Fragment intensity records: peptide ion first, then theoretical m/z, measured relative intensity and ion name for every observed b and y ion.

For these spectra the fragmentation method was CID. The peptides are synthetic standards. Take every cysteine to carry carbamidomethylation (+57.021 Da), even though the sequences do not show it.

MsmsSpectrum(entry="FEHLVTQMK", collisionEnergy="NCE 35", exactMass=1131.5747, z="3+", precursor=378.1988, mass=np.array([147.113, 254.133, 264.134, 277.118, 278.153, 303.668, 313.668, 360.210, 364.192, 406.212, 414.177, 428.222, 428.739, 493.742, 507.260, 527.261, 606.328, 626.330, 719.412, 855.436]), abundance=np.array([93, 116, 70, 70, 116, 93, 186, 441, 139, 93, 279, 46, 279, 488, 999, 209, 139, 116, 46, 46]), annotation=["y1", "y4^2", "b4^2", "b2", "y2", "y5^2", "b5^2", "y6^2", "b6^2", "y3", "b3", "b7^2", "y7^2", "b8^2", "y4", "b4", "y5", "b5", "y6", "b7"])

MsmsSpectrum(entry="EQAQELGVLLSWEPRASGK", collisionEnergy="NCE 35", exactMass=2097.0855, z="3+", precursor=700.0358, mass=np.array([258.108, 308.182, 329.146, 372.704, 465.743, 509.259, 565.801, 586.247, 615.357, 622.343, 671.878, 744.400, 756.930, 821.452, 885.481, 920.999, 930.479, 968.505, 1017.511, 1130.595]), abundance=np.array([40, 40, 40, 50, 40, 170, 110, 20, 90, 340, 80, 30, 320, 999, 380, 549, 70, 10, 60, 10]), annotation=["b2", "y6^2", "b3", "y7^2", "y8^2", "y9^2", "y10^2", "b5", "y6", "y11^2", "y12^2", "y7", "y14^2", "y15^2", "y16^2", "y17^2", "y8", "b9", "y9", "y10"])

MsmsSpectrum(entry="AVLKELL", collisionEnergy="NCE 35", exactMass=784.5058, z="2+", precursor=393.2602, mass=np.array([132.102, 171.113, 284.197, 308.207, 327.713, 357.742, 502.324, 541.334, 615.408, 654.419]), abundance=np.array([50, 290, 40, 30, 10, 20, 90, 10, 999, 220]), annotation=["y1", "b2", "b3", "y5^2", "b6^2", "y6^2", "y4", "b5", "y5", "b6"])

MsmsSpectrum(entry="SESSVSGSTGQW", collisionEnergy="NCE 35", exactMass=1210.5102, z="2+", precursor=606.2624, mass=np.array([205.097, 217.082, 304.114, 333.156, 390.177, 391.146, 490.214, 491.225, 577.246, 578.257, 634.268, 635.278, 721.300, 722.310, 821.379, 822.348, 879.369, 908.411, 995.443, 1007.428]), abundance=np.array([80, 20, 30, 20, 50, 30, 320, 230, 150, 140, 50, 310, 170, 999, 50, 70, 20, 30, 10, 200]), annotation=["y1", "b2", "b3", "y2", "y3", "b4", "b5", "y4", "b6", "y5", "b7", "y6", "b8", "y7", "y8", "b9", "b10", "y9", "y10", "b11"])

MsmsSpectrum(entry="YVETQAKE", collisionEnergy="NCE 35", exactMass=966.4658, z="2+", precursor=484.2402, mass=np.array([148.060, 263.139, 276.155, 347.193, 392.182, 410.714, 475.251, 493.229, 576.299, 621.288, 692.325, 705.341, 804.410, 820.420]), abundance=np.array([50, 370, 50, 60, 80, 50, 240, 10, 160, 40, 100, 999, 40, 140]), annotation=["y1", "b2", "y2", "y3", "b3", "b7^2", "y4", "b4", "y5", "b5", "b6", "y6", "y7", "b7"])

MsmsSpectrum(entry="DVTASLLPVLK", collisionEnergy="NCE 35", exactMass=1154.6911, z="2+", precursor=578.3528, mass=np.array([215.103, 260.197, 316.150, 387.187, 456.318, 471.305, 474.219, 569.402, 587.304, 682.486, 700.388, 769.518, 840.555, 896.509, 941.603, 1009.593]), abundance=np.array([50, 20, 60, 50, 579, 150, 80, 999, 60, 210, 420, 250, 110, 20, 210, 60]), annotation=["b2", "y2", "b3", "b4", "y4", "y9^2", "b5", "y5", "b6", "y6", "b7", "y7", "y8", "b9", "y9", "b10"])

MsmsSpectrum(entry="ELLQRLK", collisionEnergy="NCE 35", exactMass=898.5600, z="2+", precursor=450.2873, mass=np.array([147.113, 243.134, 260.197, 272.682, 320.692, 329.224, 356.218, 377.235, 385.766, 416.298, 484.277, 544.357, 640.378, 657.441, 753.462, 770.525]), abundance=np.array([140, 330, 110, 60, 90, 699, 50, 30, 579, 490, 10, 869, 200, 999, 380, 20]), annotation=["y1", "b2", "y2", "y4^2", "b5^2", "y5^2", "b3", "b6^2", "y6^2", "y3", "b4", "y4", "b5", "y5", "b6", "y6"])

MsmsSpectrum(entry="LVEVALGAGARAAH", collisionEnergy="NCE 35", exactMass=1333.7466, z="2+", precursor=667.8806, mass=np.array([213.160, 227.114, 298.151, 327.178, 342.202, 355.688, 412.230, 441.271, 447.749, 454.252, 497.283, 512.308, 519.309, 525.289, 554.827, 561.804, 582.311, 590.346, 611.339, 625.392, 653.348, 682.413, 710.369, 753.451, 810.472, 823.453, 881.509, 894.490, 993.559, 1037.610, 1108.647, 1122.601, 1179.684]), abundance=np.array([50, 30, 60, 20, 120, 30, 20, 90, 20, 110, 160, 190, 90, 120, 60, 350, 509, 40, 40, 160, 230, 50, 999, 120, 40, 450, 30, 420, 110, 100, 100, 70, 689]), annotation=["b2", "y2", "y3", "y7^2", "b3", "y8^2", "y9^2", "b4", "y10^2", "y4", "y11^2", "b5", "b11^2", "y5", "b12^2", "y12^2", "y6", "b13^2", "y13^2", "b6", "y7", "b7", "y8", "b8", "b9", "y9", "b10", "y10", "y11", "b11", "b12", "y12", "b13"])

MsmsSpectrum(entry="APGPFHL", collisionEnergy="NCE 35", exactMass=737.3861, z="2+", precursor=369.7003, mass=np.array([132.102, 169.097, 226.119, 257.145, 269.161, 285.655, 304.153, 323.171, 334.182, 416.229, 513.282, 570.303, 607.299, 667.356]), abundance=np.array([10, 110, 20, 20, 30, 190, 50, 20, 999, 20, 50, 420, 40, 30]), annotation=["y1", "b2", "b3", "y4^2", "y2", "y5^2", "b6^2", "b4", "y6^2", "y3", "y4", "y5", "b6", "y6"])

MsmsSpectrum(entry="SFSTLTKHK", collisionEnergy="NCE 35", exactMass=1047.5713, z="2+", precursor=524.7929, mass=np.array([235.108, 257.161, 284.172, 322.140, 364.227, 383.211, 407.743, 412.267, 423.187, 451.740, 481.277, 513.314, 536.271, 626.398, 637.319, 727.446, 765.414, 814.478, 902.473]), abundance=np.array([363, 68, 431, 136, 68, 45, 636, 136, 68, 114, 250, 795, 91, 295, 182, 409, 227, 999, 477]), annotation=["b2", "y4^2", "y2", "b3", "y6^2", "b7^2", "y7^2", "y3", "b4", "b8^2", "y8^2", "y4", "b5", "y5", "b6", "y6", "b7", "y7", "b8"])

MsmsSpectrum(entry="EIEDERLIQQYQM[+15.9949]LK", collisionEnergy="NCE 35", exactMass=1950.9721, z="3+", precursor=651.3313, mass=np.array([243.134, 260.197, 268.149, 349.681, 372.177, 407.232, 413.710, 443.219, 477.739, 487.203, 499.761, 534.281, 535.291, 563.791, 590.823, 616.246, 627.820, 668.874, 698.354, 709.352, 733.395, 772.347, 773.381, 790.909, 826.413, 846.898, 855.430, 885.431, 903.441, 911.972, 954.471, 998.515, 1067.555, 1126.574]), abundance=np.array([82, 51, 10, 92, 20, 245, 112, 61, 438, 41, 61, 194, 866, 112, 143, 61, 133, 357, 785, 51, 245, 20, 51, 591, 979, 82, 999, 71, 41, 20, 907, 51, 41, 20]), annotation=["b2", "y2", "y4^2", "y5^2", "b3", "y3", "y6^2", "b7^2", "y7^2", "b4", "b8^2", "y8^2", "y4", "b9^2", "y9^2", "b5", "b10^2", "y10^2", "y5", "b11^2", "y11^2", "b6", "b12^2", "y12^2", "y6", "b13^2", "y13^2", "b7", "b14^2", "y14^2", "y7", "b8", "y8", "b9"])

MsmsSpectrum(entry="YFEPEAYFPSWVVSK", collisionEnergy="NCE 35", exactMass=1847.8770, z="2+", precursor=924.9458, mass=np.array([311.139, 333.213, 432.282, 440.182, 618.361, 666.277, 705.393, 737.314, 769.880, 802.446, 900.377, 949.514, 1047.446, 1112.578, 1183.615, 1312.657, 1409.710, 1417.610, 1516.678, 1538.753, 1615.747]), abundance=np.array([120, 40, 50, 150, 20, 40, 999, 190, 150, 679, 310, 699, 240, 420, 190, 40, 699, 30, 40, 50, 40]), annotation=["b2", "y3", "y4", "b3", "y5", "b5", "y6", "b6", "y13^2", "y7", "b7", "y8", "b8", "y9", "y10", "y11", "y12", "b11", "b12", "y13", "b13"])

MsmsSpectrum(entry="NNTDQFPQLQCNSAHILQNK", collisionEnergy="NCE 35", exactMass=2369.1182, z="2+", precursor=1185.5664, mass=np.array([389.214, 445.168, 502.298, 573.226, 615.382, 713.367, 720.295, 752.441, 817.348, 823.478, 825.923, 899.457, 910.510, 945.406, 963.486, 991.463, 1021.000, 1024.553, 1055.492, 1058.490, 1071.523, 1112.514, 1128.545, 1312.643, 1346.579, 1425.727, 1460.622, 1553.785, 1618.691, 1650.838, 1755.750, 1797.906, 1868.834, 1925.965, 1981.918]), abundance=np.array([20, 20, 150, 30, 80, 10, 100, 160, 50, 50, 210, 150, 90, 30, 260, 10, 130, 120, 40, 60, 70, 60, 80, 160, 10, 150, 20, 30, 30, 999, 70, 130, 150, 10, 110]), annotation=["y3", "b4", "y4", "b5", "y5", "y12^2", "b6", "y6", "b7", "y7", "y14^2", "y15^2", "y8", "b8", "y16^2", "b17^2", "y17^2", "y9", "b18^2", "b9", "y18^2", "b19^2", "y19^2", "y11", "b11", "y12", "b12", "y13", "b14", "y14", "b15", "y15", "b16", "y16", "b17"])